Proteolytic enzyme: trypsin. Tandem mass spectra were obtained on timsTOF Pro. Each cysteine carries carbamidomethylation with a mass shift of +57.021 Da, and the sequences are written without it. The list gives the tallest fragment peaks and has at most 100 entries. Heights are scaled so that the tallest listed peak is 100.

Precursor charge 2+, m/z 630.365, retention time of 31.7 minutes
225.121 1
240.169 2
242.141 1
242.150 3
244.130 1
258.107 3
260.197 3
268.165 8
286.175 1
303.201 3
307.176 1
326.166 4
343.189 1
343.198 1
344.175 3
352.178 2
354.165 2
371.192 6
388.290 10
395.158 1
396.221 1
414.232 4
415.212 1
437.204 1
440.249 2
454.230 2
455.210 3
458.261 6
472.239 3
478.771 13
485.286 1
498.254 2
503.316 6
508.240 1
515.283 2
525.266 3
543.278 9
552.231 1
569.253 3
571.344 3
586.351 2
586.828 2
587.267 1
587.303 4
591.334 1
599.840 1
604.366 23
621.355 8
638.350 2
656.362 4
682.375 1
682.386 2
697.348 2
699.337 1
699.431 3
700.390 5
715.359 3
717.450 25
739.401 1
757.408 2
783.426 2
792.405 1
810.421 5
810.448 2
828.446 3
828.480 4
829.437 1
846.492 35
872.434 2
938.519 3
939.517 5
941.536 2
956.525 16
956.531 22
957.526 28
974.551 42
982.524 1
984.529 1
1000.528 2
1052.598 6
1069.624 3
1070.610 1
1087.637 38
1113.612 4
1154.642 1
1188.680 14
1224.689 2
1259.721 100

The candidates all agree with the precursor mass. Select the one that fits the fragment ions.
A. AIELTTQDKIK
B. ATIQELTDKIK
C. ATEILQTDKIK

Option B.

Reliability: almost certain, 99%
Peaks accounted for: {"IQ internal": 242.150, "DK internal": 244.130, "QE internal": 258.107, "y(2)": 260.197, "b(3)-H2O": 268.165, "b(3)": 286.175, "TIQ internal": 343.198, "IQE internal": 371.192, "y(3)": 388.290, "b(4)-H2O": 396.221, "b(4)": 414.232, "LTDK internal": 458.261, "TIQE internal": 472.239, "y(8)-H2O 2+": 478.771, "y(4)": 503.316, "a(5)": 515.283, "b(5)-H2O": 525.266, "b(5)": 543.278, "y(5)-H2O": 586.351, "y(5)": 604.366, "prec-H2O 2+": 621.355, "b(6)-H2O": 638.350, "b(6)": 656.362, "y(6)": 717.450, "b(7)-H2O": 739.401, "b(7)": 757.408, "y(7)-H2O": 828.480, "y(7)": 846.492, "b(8)": 872.434, "y(8)-H2O": 956.531, "y(8)-NH3": 957.526, "y(8)": 974.551, "b(9)-H2O": 982.524, "b(9)": 1000.528, "y(9)-H2O": 1069.624, "y(9)-NH3": 1070.610, "y(9)": 1087.637, "b(10)": 1113.612, "y(10)": 1188.680, "prec": 1259.721}